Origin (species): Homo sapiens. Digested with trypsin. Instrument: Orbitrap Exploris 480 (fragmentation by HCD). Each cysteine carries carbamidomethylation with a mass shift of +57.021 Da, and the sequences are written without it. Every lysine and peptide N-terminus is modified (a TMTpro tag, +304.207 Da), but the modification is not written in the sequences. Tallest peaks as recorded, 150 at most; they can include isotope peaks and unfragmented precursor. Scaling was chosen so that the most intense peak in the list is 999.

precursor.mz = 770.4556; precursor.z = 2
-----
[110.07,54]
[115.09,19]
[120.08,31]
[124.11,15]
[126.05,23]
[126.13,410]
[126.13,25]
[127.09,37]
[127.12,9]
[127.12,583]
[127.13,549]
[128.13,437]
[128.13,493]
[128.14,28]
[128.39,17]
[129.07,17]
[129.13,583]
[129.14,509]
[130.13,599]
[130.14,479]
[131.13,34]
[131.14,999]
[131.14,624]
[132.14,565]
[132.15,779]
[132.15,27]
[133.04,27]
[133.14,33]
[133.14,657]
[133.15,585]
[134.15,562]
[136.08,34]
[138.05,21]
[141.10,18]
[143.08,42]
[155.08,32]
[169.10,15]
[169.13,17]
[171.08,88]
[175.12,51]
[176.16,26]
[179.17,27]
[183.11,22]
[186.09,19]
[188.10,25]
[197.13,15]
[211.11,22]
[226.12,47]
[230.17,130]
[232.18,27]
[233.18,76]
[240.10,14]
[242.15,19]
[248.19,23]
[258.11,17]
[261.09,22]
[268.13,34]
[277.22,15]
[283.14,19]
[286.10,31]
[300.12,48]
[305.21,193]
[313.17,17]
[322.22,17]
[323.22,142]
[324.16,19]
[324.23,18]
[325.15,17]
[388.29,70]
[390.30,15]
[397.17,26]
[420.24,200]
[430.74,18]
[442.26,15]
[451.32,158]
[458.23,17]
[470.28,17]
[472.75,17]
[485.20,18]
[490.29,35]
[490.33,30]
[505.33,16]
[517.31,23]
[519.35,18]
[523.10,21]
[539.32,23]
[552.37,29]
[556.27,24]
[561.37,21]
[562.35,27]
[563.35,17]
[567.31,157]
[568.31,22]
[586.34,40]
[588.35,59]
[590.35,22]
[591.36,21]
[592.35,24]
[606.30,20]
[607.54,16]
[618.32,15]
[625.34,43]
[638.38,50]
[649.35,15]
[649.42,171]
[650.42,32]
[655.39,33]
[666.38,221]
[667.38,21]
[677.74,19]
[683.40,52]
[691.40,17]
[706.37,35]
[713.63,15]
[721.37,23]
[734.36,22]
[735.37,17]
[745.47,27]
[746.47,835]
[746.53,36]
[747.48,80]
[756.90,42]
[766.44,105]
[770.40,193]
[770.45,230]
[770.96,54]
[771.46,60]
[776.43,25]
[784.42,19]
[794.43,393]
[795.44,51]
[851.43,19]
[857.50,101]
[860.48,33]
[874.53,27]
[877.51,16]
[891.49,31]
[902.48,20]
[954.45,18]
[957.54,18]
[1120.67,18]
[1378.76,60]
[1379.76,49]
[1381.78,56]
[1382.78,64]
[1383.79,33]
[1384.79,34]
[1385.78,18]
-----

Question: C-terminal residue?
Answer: Lysine [K].

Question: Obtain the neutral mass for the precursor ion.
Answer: Subtract 1.00728 from the m/z and multiply the result by 2: 1538.897 Da.

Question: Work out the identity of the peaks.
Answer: 451.32 is y(1); 552.37 is y(2); 649.42 is y(3); 746.47 is y(4); 874.53 is y(5); 1120.67 is y(7); 420.24 is b(1); 567.31 is b(2); 666.38 is b(3); 794.43 is b(4); 891.49 is b(5); 857.50 is y(5)-17; 776.43 is b(4)-18; 539.32 is a(2); 638.38 is a(3); 766.44 is a(4); 770.45 is precursor(2+); 226.12 is int. QP; 120.08 is imm F; 305.21 is intact tag; 126.13 is reporter; 126.13 is reporter; 127.12 is reporter; 127.12 is reporter; 127.13 is reporter; 128.13 is reporter; 128.13 is reporter; 128.14 is reporter; 129.13 is reporter; 129.14 is reporter; 130.13 is reporter; 130.14 is reporter; 131.13 is reporter; 131.14 is reporter; 131.14 is reporter; 132.14 is reporter; 132.15 is reporter; 132.15 is reporter; 133.14 is reporter; 133.14 is reporter; 133.15 is reporter; 134.15 is reporter; 568.31 is b(2)+i; 650.42 is y(3)+i; 667.38 is b(3)+i; 747.48 is y(4)+i; 770.96 is precursor(2+)+i; 771.46 is precursor(2+)+2i; 795.44 is b(4)+i

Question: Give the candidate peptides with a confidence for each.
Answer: {"DFVQPPTK": "99%"}